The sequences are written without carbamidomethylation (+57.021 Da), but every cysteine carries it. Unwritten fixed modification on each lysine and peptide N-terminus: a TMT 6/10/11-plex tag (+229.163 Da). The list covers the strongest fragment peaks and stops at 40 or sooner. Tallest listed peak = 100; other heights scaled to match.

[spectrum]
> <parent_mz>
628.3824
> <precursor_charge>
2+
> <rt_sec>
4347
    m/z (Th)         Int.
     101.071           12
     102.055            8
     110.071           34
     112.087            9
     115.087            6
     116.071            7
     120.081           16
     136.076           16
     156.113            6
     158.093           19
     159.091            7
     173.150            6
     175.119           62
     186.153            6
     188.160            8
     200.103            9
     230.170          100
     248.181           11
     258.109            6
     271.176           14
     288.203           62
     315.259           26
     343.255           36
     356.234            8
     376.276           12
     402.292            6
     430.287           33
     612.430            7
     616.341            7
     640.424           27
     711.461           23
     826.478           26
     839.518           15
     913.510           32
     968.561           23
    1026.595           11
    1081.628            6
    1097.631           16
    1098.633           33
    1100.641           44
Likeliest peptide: LSPLAQELR [0.99]
Mods: only the fixed ones; Chemical formula: C53[13C]4H99N14[15N]O16; Theoretical neutral mass: 1254.7499 Da; Share of listed intensity explained: 69%; Bond coverage: 7 of 8; Taxon: Bos taurus; Observed mass: 1254.750 Da
Ions assigned: 101.071 -> Q immonium, 102.055 -> E immonium, 112.087 -> R-NH3 immonium, 158.093 -> y1-NH3, 175.119 -> y1, 200.103 -> int AQ, 230.170 -> cleaved tag, 258.109 -> int QE, 271.176 -> y2-NH3, 288.203 -> y2, 315.259 -> a1, 343.255 -> b1, 402.292 -> a2, 430.287 -> b2, 612.430 -> a4, 616.341 -> y5, 640.424 -> b4, 711.461 -> b5, 826.478 -> y7, 839.518 -> b6, 913.510 -> y8, 968.561 -> b7

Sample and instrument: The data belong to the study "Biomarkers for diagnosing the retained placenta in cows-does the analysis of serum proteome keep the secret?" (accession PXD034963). Species sampled: Bos taurus. The sample: material: serum; time: 12-24 h after calving; mixed groups: retained placenta and physiologic puerperium samples plus pooled internal standard. Cleaved with trypsin. Which instrument? Q Exactive.